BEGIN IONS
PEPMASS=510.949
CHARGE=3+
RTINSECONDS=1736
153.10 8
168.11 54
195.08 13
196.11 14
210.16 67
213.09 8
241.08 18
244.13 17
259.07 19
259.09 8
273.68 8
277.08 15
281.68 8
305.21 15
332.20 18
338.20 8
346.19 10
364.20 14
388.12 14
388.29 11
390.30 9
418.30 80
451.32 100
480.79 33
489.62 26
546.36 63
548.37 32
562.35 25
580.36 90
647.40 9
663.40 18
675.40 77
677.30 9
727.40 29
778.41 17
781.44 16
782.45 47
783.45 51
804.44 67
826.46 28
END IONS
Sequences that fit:
1. (tmtpro)-IQEEM(ox)EK(tmtpro) (high)
Molecular formula: C53[13C]14H113N11[15N]4O22S
Monoisotopic mass: 1529.8256 Da
Explained intensity: 60%
Cleavages seen: 6 of 6
Protein: Unconventional myosin-VI (Myo6, Q64331)
Location: 929-935
Fragment annotation: 451.32 is y1, 580.36 is y2, 727.40 is y3, 364.20 is y3++, 418.30 is b1, 546.36 is b2, 675.40 is b3, 804.44 is b4, 562.35 is y2-H2O, 281.68 is y2-H2O++, 663.40 is y3-CH4SO, 332.20 is y3-CH4SO++, 390.30 is a1, 647.40 is a3, 489.62 is p-CH4SO+++, 241.08 is int EE-H2O, 259.07 is int EM(ox)-H2O, 259.09 is int EE, 277.08 is int EM(ox), 305.21 is whole tag

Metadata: The sample analysed here came from Mus musculus. Experimental condition: extract: streptavidin-enriched biotinylated proteins; fraction: fraction 2. The proteins had been digested by trypsin. Fragmentation method: HCD.